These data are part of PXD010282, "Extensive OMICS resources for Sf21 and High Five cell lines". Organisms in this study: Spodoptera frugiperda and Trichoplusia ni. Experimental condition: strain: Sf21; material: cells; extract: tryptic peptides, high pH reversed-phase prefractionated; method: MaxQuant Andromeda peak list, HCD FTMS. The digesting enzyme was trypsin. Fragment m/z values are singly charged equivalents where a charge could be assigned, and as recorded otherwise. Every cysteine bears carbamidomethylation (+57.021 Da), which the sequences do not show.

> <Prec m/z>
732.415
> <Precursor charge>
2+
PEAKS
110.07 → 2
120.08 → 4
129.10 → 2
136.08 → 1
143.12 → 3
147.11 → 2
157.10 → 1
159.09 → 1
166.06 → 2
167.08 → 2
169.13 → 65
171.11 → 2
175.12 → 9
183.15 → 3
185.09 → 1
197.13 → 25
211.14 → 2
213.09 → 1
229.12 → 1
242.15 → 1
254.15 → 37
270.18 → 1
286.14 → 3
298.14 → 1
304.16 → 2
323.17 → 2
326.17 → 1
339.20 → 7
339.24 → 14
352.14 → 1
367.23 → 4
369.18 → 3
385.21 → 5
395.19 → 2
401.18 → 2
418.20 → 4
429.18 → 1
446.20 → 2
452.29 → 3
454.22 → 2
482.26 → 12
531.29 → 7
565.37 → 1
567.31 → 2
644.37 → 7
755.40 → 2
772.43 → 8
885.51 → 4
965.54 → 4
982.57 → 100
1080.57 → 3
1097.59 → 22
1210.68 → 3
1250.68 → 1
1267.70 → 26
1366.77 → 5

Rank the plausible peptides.
PVGIDPLQILNER (confidence 0.99)

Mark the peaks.
982.57 [y8]; 169.13 [a2]; 254.15 [b3]; 1267.70 [y11]; 197.13 [b2]; 1097.59 [y9]; 339.24 [a4]; 482.26 [b5]; 175.12 [y1]; 772.43 [y6]; 644.37 [y5]; 531.29 [y4]; 339.20 [internal-PLQ]; 1366.77 [y12]; 385.21 [internal-VGID]; 885.51 [y7]; 367.23 [b4]; 965.54 [y8-NH3]; 418.20 [y3]; 143.12 [internal-GI-CO]; 1210.68 [y10]; 286.14 [internal-GID]; 183.15 [internal-PL-CO]; 452.29 [internal-PLQI]; 1080.57 [y9-NH3]; 211.14 [internal-PL]; 171.11 [internal-GI]; 129.10 [internal-VG-CO]; 755.40 [y6-NH3]; 401.18 [y3-NH3]; 304.16 [y2]; 242.15 [internal-LQ]; 157.10 [internal-VG]; 1250.68 [y11-NH3]; 185.09 [internal-DP-CO]; 213.09 [internal-DP]; 326.17 [internal-IDP]; 565.37 [internal-PLQIL]; 229.12 [internal-ID]; 270.18 [internal-VGI]

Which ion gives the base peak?
mz=982.57; ion=y8; description=the last 8 residues (PLQILNER), charge 1+

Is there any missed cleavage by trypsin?
No missed cleavages.

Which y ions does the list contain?
y1, y2, y3, y4, y5, y6, y7, y8, y9, y10, y11 and y12.